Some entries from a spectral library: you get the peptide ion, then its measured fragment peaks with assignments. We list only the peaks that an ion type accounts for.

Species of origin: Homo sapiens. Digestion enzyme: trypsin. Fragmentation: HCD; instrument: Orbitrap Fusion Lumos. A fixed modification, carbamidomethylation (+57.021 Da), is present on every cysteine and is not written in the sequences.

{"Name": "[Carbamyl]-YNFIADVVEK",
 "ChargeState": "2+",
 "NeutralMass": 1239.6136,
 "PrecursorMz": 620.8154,
 "peaks": [[120.081,349,"immonium F"],[129.103,151,"y1-H2O"],[130.086,78,"y1-NH3"],[136.076,1000,"immonium Y"],[147.113,172,"y1"],[179.082,856,"a1"],[201.124,59,"int(VE-CO)"],[207.077,561,"b1"],[229.119,58,"int(VE)"],[233.165,108,"int(FI-CO)"],[234.124,169,"int(NF-CO)"],[258.145,230,"y2-H2O"],[261.159,56,"int(FI)"],[262.119,69,"int(NF)"],[276.156,266,"y2"],[286.140,260,"int(ADV)"],[300.156,119,"int(IAD)"],[304.093,69,"b2-NH3"],[321.120,702,"b2"],[357.214,50,"y3-H2O"],[375.202,50,"int(NFI)"],[375.225,311,"y3"],[385.209,157,"int(ADVV)"],[399.225,104,"int(IADV)"],[440.193,100,"a3"],[447.224,86,"int(FIAD)"],[468.188,182,"b3"],[474.294,259,"y4"],[589.320,217,"y5"],[660.358,972,"y6"],[773.442,618,"y7"],[920.510,334,"y8"],[1017.529,57,"y9-NH3"],[1034.555,174,"y9"]]}
Reliability: 0.85